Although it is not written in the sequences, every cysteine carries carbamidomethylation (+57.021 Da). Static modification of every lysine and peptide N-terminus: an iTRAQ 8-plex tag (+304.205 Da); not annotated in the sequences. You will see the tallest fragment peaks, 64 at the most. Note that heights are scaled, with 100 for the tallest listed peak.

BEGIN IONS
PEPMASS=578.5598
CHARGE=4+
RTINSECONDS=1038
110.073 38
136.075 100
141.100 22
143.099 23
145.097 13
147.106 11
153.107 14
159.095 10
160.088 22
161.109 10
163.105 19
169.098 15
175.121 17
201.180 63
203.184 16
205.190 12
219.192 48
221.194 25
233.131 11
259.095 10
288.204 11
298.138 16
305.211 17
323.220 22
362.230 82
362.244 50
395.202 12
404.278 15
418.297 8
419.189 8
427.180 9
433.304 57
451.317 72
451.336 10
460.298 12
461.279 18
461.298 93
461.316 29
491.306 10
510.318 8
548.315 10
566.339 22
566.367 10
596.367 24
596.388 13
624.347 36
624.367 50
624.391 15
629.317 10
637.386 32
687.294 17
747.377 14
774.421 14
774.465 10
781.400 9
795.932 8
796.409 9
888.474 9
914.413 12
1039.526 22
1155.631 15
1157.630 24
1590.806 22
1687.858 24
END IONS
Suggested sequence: GVYPPAEEYINHADK
Confidence in the match: almost certain, 99%
Modifications: only the fixed ones
Formula: C91[13C]14H159N25[15N]2O31
Observed mass: 2310.210 Da
Order not fixed by the main ion series: A6-I10, N11-H12
Assigned peaks:
* 451.32 = y1 +K
* 566.34 = y2 +D
* 637.39 = y3 +A
* 888.47 = y5 +NH
* 747.38 = y10²⁺
* 1590.81 = y11 +P
* 1687.86 = y12 +P
* 362.23 = b1 +G
* 461.30 = b2 +V
* 624.37 = b3 +Y
* 433.30 = a2
* 596.37 = a3
* 141.10 = int PA-CO
* 169.10 = int PA
* 298.14 = int PAE
* 427.18 = int PAEE
* 687.29 = int PPAEEY
* 110.07 = Imm-H
* 136.08 = Imm-Y
* 305.21 = intact tag

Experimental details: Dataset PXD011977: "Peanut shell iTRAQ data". Species: Arachis hypogaea. Sample details: run type: fraction series; material: shell; extract: high-pH reversed-phase peptide fraction; itraq channels: mixed treatment conditions. The digesting enzyme was trypsin. Spectra were acquired on TripleTOF 5600.